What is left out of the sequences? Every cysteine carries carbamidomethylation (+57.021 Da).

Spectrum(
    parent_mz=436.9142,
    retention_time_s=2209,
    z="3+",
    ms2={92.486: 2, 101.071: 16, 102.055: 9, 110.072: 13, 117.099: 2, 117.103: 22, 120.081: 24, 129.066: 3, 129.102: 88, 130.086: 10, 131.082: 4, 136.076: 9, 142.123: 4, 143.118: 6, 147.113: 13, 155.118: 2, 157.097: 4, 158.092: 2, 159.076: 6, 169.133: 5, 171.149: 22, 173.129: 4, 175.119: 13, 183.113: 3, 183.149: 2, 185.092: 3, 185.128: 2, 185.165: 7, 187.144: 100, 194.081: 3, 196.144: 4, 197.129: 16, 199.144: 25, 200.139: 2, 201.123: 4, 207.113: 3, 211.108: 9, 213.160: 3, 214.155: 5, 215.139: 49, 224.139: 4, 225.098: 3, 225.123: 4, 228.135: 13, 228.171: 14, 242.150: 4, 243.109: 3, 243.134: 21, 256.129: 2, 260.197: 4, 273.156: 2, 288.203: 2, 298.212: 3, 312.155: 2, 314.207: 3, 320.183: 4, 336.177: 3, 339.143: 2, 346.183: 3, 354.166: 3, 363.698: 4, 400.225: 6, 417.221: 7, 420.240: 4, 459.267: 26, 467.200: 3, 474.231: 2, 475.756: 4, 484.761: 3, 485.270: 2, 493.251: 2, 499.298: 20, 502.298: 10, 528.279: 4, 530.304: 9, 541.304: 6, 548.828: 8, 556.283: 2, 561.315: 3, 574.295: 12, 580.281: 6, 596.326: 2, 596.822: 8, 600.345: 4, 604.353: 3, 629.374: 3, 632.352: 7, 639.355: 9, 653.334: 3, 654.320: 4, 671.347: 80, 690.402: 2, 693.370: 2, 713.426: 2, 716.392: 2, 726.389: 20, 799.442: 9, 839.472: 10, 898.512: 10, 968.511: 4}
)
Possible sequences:
  VQLEISHNQLK 99%
Modifications: none; Intensity explained: 28%; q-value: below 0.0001; Protein: Golgin A2 (golga2, A0A8C4DBS6); Observed mass: 1307.721 Da; Order not fixed by the main ion series: V1-Q2, N8-Q9
Peak assignments:
mz,ion
101.071,imm(Q)
102.055,imm(E)
110.072,imm(H)
129.102,y1-H2O
130.086,y1-NH3
147.113,y1
200.139,a2
211.108,b2-NH3
228.135,b2
260.197,y2
320.183,y5++
363.698,y6++
420.240,y7++
475.756,y8-H2O++
484.761,y8++
485.270,y4-NH3
502.298,y4
541.304,y9++
596.326,y10-H2O++
596.822,y10-NH3++
639.355,y5
726.389,y6
839.472,y7
968.511,y8

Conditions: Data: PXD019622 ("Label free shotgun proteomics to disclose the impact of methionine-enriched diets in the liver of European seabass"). The sample is from Dicentrarchus labrax. Sample details: material: liver; time: 85 days of feeding. Protein digestion was performed with trypsin. Spectrometer: Q Exactive.